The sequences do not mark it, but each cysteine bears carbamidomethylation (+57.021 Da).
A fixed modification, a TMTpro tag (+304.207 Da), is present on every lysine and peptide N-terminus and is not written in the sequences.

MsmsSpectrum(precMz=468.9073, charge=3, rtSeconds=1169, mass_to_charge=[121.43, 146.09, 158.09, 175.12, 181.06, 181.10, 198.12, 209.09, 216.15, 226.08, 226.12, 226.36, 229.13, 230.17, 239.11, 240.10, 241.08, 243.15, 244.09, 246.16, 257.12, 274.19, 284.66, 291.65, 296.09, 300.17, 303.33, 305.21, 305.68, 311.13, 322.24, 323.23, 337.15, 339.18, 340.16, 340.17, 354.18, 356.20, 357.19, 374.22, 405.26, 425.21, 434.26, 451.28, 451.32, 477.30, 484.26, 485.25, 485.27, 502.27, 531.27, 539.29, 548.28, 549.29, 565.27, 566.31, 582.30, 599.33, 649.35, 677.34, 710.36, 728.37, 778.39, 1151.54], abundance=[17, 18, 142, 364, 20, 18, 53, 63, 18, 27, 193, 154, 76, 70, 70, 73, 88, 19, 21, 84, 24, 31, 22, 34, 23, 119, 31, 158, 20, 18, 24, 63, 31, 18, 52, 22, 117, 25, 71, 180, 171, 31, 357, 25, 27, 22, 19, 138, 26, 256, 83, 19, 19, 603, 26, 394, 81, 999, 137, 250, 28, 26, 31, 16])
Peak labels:
158.09  y1-NH3
175.12  y1
198.12  internal-PQ-CO
226.12  internal-PQ
229.13  y2-NH3
244.09  internal-DQ
246.16  y2
257.12  internal-QQ
291.65  y5-NH3++
300.17  y5++
305.21  whole tag
354.18  internal-PQQ
356.20  y3-H2O
357.19  y3-NH3
374.22  y3
425.21  internal-PQQA
434.26  b1
484.26  y4-H2O
485.25  y4-NH3
502.27  y4
531.27  b2-H2O
549.29  b2
582.30  y5-NH3
599.33  y5
649.35  a3
677.34  b3
710.36  y6-H2O
728.37  y6
Proposed peptides:
  EDQEPQQAR (prob. 99%)
Modifications: only the fixed ones; Molecular formula: C51[13C]7H94N16[15N]2O22; Theoretical neutral mass: 1403.6966 Da; Intensity explained: 72%; Cleavages seen: 8 of 8; Organism: Rattus norvegicus; Precursor neutral mass: 1403.700 Da; Stretches of unproven order: none

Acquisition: Species: Rattus norvegicus. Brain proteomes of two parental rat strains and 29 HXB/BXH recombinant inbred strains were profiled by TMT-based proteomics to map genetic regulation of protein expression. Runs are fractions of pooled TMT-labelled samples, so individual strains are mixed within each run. Experimental condition: material: whole brain. Protease: trypsin. Run on Orbitrap Fusion, fragmented with HCD.